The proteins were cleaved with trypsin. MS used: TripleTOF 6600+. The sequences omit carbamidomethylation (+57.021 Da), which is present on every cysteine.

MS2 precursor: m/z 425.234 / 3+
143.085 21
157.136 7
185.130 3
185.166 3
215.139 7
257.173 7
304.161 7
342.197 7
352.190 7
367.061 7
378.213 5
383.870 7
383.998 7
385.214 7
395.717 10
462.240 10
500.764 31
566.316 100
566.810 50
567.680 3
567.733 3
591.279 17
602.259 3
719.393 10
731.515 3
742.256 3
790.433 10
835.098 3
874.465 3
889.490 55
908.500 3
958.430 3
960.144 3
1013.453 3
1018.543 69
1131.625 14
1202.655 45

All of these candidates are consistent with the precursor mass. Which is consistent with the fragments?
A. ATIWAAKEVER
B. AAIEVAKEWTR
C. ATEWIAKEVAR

Which one? B, AAIEVAKEWTR. Compare the matched b and y ions: 2 for A, 11 for B and 1 for C.

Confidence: 0.99
Annotation: 462.240 = y3; 591.279 = y4; 719.393 = y5; 790.433 = y6; 395.717 = y6^2; 889.490 = y7; 1018.543 = y8; 1131.625 = y9; 566.316 = y9^2; 1202.655 = y10; 143.085 = b2; 385.214 = b4; 500.764 = y8-H2O^2; 157.136 = int. AI-CO; 185.130 = int. AI